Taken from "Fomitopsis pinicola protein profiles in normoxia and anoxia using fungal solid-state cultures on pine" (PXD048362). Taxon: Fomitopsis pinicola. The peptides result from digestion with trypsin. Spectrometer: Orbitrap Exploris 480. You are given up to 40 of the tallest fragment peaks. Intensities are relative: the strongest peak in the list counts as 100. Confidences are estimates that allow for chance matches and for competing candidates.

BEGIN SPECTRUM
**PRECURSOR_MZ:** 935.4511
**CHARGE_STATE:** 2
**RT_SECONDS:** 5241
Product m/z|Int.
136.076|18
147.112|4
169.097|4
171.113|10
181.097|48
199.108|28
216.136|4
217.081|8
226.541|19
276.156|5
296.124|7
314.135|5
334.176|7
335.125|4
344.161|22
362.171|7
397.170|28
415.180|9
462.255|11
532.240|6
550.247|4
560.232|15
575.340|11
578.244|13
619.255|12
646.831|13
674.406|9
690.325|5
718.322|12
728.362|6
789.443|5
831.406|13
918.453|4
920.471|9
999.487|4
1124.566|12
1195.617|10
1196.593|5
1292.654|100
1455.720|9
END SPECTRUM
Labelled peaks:
ion	m/z
y1 +K	147.112
y2 +E	276.156
y4 +SV	462.255
y5 +I	575.340
y6 +V	674.406
y7 +D	789.443
y8 +M	920.471
y10 +GF	1124.566
y12 +PA	1292.654
y12++	646.831
y13 +Y	1455.720
y13++	728.362
b2 +TD	217.081
b3 +P	314.135
b4 +T	415.180
b5 +Y	578.244
b3-H2O	296.124
b4-H2O	397.170
b5-H2O	560.232
a5	550.247
int PA	169.097
int PT-CO	171.113
int PT-H2O	181.097
int PT	199.108
int PTY-H2O	344.161
int PTY	362.171
int PAGFMD	619.255
Imm-Y	136.076
Ranked matches: {"TDPTYPAGFMDVISVEK": "99%"}
Mods: none
Monoisotopic mass: 1868.8866 Da
Precursor error: +0.6 ppm
Share of listed intensity explained: 82%
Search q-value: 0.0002
Source protein: 40S ribosomal protein S4 (FOMPIDRAFT_1022605, S8EEK6)
Precursor neutral mass: 1868.888 Da
Order taken from the database: T1-D2, P6-A7, G8-F9, S14-V15